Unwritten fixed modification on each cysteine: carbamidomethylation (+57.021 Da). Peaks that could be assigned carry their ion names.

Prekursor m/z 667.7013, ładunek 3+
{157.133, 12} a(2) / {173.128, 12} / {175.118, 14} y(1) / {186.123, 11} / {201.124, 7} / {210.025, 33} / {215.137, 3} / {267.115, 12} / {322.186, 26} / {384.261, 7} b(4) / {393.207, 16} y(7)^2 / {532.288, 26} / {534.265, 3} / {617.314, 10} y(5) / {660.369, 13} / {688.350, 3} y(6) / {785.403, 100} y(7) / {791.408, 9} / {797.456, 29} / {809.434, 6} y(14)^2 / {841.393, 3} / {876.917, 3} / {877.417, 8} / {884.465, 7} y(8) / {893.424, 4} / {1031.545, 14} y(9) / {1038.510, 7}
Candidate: ALKAIEDTKFVPAWGQAR
Conf.: 0.90
PTMs: none
Molecular formula: C92H145N25O25
Bond coverage: 7 of 17
Protein match: Isoleucine--tRNA ligase (ileS, Q88Q92)
Protein positions: 437-454
Organism: Pseudomonas putida
Neutral mass: 2000.082 Da

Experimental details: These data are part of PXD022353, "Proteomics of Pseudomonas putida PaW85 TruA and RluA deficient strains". Source species: Pseudomonas putida KT2440. Sample conditions: strain: PaW85 (KT2440 isogenic); material: whole cells; genotype: wild type; medium: M9 glucose + casamino acids; time: mid-log phase. Proteolysis was carried out with trypsin. Mass spectrometer used: LTQ Orbitrap XL.